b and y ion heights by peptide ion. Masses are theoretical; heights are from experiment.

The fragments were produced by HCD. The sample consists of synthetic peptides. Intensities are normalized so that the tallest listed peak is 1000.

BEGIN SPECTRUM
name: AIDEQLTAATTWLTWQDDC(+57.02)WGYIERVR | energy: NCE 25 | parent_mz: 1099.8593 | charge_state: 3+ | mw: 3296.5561
175.119(33) y1
185.128(127) b2
300.155(188) b3
429.198(96) b4
557.257(240) b5
619.809(24) y9++
670.341(175) b6
677.322(25) y10++
734.836(29) y11++
771.388(79) b7
798.865(27) y12++
842.425(58) b8
891.904(49) y13++
913.463(34) b9
942.428(86) y14++
998.970(73) y15++
1092.010(117) y16++
1142.534(166) y17++
1193.058(395) y18++
1228.576(516) y19++
1238.610(81) y9
1264.095(557) y20++
1314.619(1000) y21++
1353.637(39) y10
1371.161(493) y22++
1435.190(191) y23++
1499.711(67) y24++
1557.225(164) y25++
END SPECTRUM

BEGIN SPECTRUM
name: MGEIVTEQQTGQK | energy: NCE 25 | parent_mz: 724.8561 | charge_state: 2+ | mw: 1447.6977
147.113(101) y1
189.069(119) b2
275.171(28) y2
318.112(711) b3
332.193(114) y3
431.196(381) b4
433.241(128) y4
509.762(22) y9++
530.264(207) b5
561.299(115) y5
566.304(29) y10++
630.825(23) y11++
631.312(86) b6
689.358(203) y6
760.355(42) b7
818.400(269) y7
919.448(1000) y8
1018.516(685) y9
1117.519(25) b10
1131.600(159) y10
1317.664(35) y12
END SPECTRUM

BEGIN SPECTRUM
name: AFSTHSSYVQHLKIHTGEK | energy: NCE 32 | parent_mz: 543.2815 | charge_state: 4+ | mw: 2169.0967
147.113(689) y1
219.113(398) b2
333.177(231) y3
434.225(449) y4
531.806(210) y9++
542.958(389) y14+++
571.283(241) y5
588.644(782) y15+++
622.327(280) y16+++
651.338(1000) y17+++
684.367(350) y6
700.360(741) y18+++
726.902(182) y12++
770.418(301) y13++
812.462(338) y7
813.934(805) y14++
882.463(308) y15++
919.471(92) b16++
925.547(271) y8
1062.605(132) y9
END SPECTRUM

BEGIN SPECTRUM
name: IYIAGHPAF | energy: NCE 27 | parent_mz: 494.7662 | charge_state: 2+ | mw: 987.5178
166.086(60) y1
237.123(18) y2
277.155(580) b2
334.176(179) y3
356.692(38) y7++
390.239(48) b3
412.227(7) b8++
438.224(21) y8++
461.276(8) b4
471.235(30) y4
528.257(120) y5
599.294(446) y6
655.356(14) b6
712.378(1000) y7
752.409(14) b7
823.446(24) b8
875.441(309) y8
END SPECTRUM

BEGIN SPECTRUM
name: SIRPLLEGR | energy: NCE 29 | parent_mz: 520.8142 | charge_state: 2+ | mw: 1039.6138
175.119(132) y1
201.123(121) b2
232.140(1000) y2
342.706(47) y6++
357.224(414) b3
420.756(41) y7++
567.361(45) b5
680.445(131) b6
684.404(942) y6
809.488(902) b7
866.509(159) b8
END SPECTRUM

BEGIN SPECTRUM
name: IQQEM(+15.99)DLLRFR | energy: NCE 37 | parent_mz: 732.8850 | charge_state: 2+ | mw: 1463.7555
175.119(851) y1
242.150(911) b2
322.187(476) y2
352.732(1000) y5++
370.208(307) b3
410.245(162) y6++
478.288(121) y3
483.763(44) y7++
499.251(127) b4
572.295(35) b9++
591.373(119) y4
612.314(58) y9++
676.343(56) y10++
704.457(812) y5
819.484(136) y6
1143.583(255) b9
END SPECTRUM

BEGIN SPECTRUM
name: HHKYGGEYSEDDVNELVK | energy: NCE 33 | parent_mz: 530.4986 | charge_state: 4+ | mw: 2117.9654
147.113(442) y1
246.181(278) y2
275.125(298) b2
351.213(35) y6++
359.265(161) y3
403.220(36) b3
405.188(115) b7++
486.720(271) b8++
488.308(191) y4
587.576(34) b15+++
594.757(281) b10++
602.351(1000) y5
623.305(47) b5
652.271(364) b11++
680.326(35) b6
701.419(207) y6
709.784(957) b12++
759.318(74) b13++
809.369(100) b7
880.861(38) b15++
931.473(78) y8
972.432(70) b8
1059.464(27) b9
END SPECTRUM

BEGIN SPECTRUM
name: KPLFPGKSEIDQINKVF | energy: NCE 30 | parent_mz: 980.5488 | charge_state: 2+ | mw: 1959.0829
166.086(14) y1
226.155(150) b2
265.155(15) y2
339.239(196) b3
393.250(179) y3
486.307(849) b4
507.293(97) y4
549.321(16) b10++
583.360(54) b5
606.835(40) b11++
620.377(17) y5
640.382(26) b6
670.864(125) b12++
727.406(166) b13++
737.899(42) y13++
748.435(77) y6
768.477(69) b7
784.428(195) b14++
811.433(54) y14++
848.475(442) b15++
863.462(40) y7
867.975(26) y15++
898.009(1000) b16++
916.501(98) y16++
976.546(14) y8
984.551(37) b9
1097.635(72) b10
1105.589(13) y9
1192.621(34) y10
1212.662(141) b11
1340.721(75) b12
1453.805(63) b13
1474.790(74) y13
END SPECTRUM

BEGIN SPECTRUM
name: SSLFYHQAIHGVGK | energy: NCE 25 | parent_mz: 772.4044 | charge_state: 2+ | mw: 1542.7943
147.113(595) y1
204.134(554) y2
288.155(328) b3
360.224(710) y4
497.283(446) y5
610.367(279) y6
621.307(285) b11++
628.830(395) y11++
670.841(1000) b12++
685.372(669) y12++
809.463(559) y8
863.405(280) b7
946.522(563) y9
1047.526(401) b9
1109.585(435) y10
1184.585(558) b10
1256.653(350) y11
1340.675(408) b12
END SPECTRUM